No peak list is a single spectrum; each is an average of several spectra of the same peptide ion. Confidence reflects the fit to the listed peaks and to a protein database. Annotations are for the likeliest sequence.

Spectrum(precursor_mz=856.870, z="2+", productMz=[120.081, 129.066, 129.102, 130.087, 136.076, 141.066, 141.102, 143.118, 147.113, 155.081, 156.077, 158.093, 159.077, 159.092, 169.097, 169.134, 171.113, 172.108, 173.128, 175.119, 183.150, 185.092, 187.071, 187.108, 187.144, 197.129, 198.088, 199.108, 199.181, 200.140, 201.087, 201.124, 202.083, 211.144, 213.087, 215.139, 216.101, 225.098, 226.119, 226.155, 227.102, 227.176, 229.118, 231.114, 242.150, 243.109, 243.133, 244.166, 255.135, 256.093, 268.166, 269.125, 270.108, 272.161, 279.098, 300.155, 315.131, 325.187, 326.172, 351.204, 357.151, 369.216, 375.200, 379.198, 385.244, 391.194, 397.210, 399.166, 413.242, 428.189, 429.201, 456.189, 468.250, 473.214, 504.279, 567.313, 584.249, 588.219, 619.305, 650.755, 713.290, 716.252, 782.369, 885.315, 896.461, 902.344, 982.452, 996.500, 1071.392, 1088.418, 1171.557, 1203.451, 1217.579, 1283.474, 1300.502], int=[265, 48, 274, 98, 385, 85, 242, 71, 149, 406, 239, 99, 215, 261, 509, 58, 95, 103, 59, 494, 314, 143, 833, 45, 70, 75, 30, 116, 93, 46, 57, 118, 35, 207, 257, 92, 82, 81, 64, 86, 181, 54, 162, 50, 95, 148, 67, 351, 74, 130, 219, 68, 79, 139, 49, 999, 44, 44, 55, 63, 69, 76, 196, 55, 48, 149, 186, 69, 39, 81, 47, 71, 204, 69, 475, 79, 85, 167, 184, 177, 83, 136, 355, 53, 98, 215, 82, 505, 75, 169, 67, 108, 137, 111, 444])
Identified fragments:
y1 +H 156.077
y2 +S 243.109
y3 +N 357.151
y4 +A 428.189
y5 +C[Carbamidomethyl] 588.219
y8 +GQE 902.344
y9 +W 1088.418
y10 +D 1203.451
y11 +P 1300.502
y11++ 650.755
b2 +GE 187.071
b3 +L 300.155
b4 +L 413.242
y2-H2O 225.098
y8-NH3 885.315
y9-NH3 1071.392
y11-NH3 1283.474
a2 159.077
a3 272.161
a4 385.244
internal GQE 315.131
internal LPD 326.172
internal PDW 399.166
internal PDWG 456.189
internal PDWGQ 584.249
internal PDWGQE 713.290
W immonium 159.092
Call: GELLPDWGQEC[Carbamidomethyl]ANSH
Assignment confidence: near certain, 99%
Modified residues: carbamidomethylation on C11 | Calculated monoisotopic mass: 1711.7260 Da | Matched intensity: 33% | Cleavages seen: 11 of 14 | Source protein: Endoglucanase (bcsZ, P37651) | Residues: 354-368

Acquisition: Sample organism: Escherichia coli. The spectra were recorded with HCD fragmentation.